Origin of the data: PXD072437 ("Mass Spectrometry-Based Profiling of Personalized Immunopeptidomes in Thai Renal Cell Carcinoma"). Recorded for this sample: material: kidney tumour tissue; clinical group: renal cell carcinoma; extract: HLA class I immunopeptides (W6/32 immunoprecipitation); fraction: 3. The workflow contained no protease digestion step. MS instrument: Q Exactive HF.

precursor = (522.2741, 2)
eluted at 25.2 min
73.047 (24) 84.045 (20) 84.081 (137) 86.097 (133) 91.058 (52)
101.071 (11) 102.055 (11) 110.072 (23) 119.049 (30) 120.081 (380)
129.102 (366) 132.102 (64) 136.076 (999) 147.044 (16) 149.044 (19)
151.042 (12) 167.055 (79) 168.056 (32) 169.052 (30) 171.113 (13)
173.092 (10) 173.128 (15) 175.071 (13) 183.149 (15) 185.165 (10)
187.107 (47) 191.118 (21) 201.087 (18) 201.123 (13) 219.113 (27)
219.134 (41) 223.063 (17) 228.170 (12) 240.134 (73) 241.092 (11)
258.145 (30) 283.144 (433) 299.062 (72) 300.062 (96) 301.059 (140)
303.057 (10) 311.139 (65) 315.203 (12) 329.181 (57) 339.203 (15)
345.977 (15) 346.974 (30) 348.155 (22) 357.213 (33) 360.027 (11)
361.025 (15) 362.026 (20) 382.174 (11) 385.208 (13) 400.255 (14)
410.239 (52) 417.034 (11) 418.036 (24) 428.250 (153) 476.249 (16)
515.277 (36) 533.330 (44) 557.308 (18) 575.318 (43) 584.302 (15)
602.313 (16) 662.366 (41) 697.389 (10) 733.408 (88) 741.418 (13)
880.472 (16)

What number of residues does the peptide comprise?
It has 9 residues.

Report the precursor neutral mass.
Taking the proton mass 1.00728 off the m/z and then multiplying by 2 gives 1042.534 Da.

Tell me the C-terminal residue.
The residue is leucine or isoleucine (L/I).

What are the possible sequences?
* YFAEKVSSL (confidence 99%)

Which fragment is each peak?
132.10,y1
219.13,y2
533.33,y5
662.37,y6
733.41,y7
880.47,y8
311.14,b2
382.17,b3
201.12,y2-18
283.14,a2
173.09,int(AE-28)
175.07,int(SS)
187.11,int(VS)
191.12,int(FA-28)
201.09,int(AE)
219.11,int(FA)
228.17,int(KV)
240.13,int(EK-18)
258.15,int(EK)
315.20,int(KVS)
329.18,int(AEK)
339.20,int(EKV-18)
348.16,int(FAE)
357.21,int(EKV)
428.25,int(AEKV)
476.25,int(FAEK)
84.05,imm E-18
84.08,imm K-17
86.10,imm L/I
102.06,imm E
120.08,imm F
136.08,imm Y

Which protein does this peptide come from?
Cysteine-rich protein 2 (CRIP2, P52943), residues 13 to 21.

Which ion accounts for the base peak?
It is imm Y at m/z 136.076: the immonium ion of tyrosine.

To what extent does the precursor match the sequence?
+0.1 ppm, based on a calculated m/z of 522.2740.

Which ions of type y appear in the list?
y1, y2, y5, y6, y7 and y8.